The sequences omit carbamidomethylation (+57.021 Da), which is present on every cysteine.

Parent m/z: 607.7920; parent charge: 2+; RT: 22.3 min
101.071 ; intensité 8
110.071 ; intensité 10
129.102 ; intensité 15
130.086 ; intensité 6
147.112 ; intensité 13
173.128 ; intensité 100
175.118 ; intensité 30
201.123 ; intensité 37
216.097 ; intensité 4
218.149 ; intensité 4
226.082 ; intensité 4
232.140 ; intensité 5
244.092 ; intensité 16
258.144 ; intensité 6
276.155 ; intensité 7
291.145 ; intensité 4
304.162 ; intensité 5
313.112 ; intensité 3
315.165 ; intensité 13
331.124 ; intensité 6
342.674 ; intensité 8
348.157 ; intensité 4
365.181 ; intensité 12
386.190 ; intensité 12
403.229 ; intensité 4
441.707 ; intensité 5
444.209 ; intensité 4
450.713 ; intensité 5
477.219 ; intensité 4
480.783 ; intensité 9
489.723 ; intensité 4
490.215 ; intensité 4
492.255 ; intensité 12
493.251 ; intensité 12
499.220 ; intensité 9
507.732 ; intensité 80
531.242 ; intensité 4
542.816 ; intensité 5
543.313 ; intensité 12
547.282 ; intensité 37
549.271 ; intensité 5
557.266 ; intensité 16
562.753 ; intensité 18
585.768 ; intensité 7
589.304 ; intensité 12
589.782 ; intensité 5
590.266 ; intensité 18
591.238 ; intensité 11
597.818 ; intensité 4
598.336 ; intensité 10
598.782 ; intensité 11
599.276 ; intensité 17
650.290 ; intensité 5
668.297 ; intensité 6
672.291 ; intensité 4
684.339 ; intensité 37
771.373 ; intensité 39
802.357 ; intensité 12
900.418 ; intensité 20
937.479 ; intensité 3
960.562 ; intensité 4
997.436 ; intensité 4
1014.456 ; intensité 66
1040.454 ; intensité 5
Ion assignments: 175.12 [y1 +R], 304.16 [y2 +E], 403.23 [y3 +V], 547.28 [y5 +GS], 684.34 [y6 +H], 342.67 [y6²⁺], 771.37 [y7 +S], 386.19 [y7²⁺], 900.42 [y8 +E], 450.71 [y8²⁺], 1014.46 [y9 +N], 507.73 [y9²⁺], 557.27 [y10²⁺ +V], 201.12 [b2 +TV], 315.17 [b3 +N], 444.21 [b4 +E], 531.24 [b5 +S], 668.30 [b6 +H], 1040.45 [b10], 441.71 [y8-H2O²⁺], 997.44 [y9-NH3], 499.22 [y9-NH3²⁺], 650.29 [b6-H2O], 173.13 [a2], 598.78 [parent-H2O²⁺], 599.28 [parent-NH3²⁺], 216.10 [int NE-CO], 226.08 [int NE-H2O], 244.09 [int NE], 313.11 [int NES-H2O], 331.12 [int NES], 110.07 [imm(H)]
Best hit: TVNESHGSVER, probability 0.99
Elemental formula: C48H79N17O20 | Calculated monoisotopic mass: 1213.5687 Da | Error: +0.6 ppm | Share of listed intensity explained: 71% | Bonds covered: 9 of 10 | Taxon: Homo sapiens | Neutral mass: 1213.569 Da

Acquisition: Taxon: Homo sapiens. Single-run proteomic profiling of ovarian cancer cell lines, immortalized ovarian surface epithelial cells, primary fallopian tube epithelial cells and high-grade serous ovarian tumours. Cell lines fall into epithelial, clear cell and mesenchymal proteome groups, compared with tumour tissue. Sample conditions: material: primary fallopian tube epithelial cells. Proteins were subjected to digestion with trypsin. Fragmented by HCD.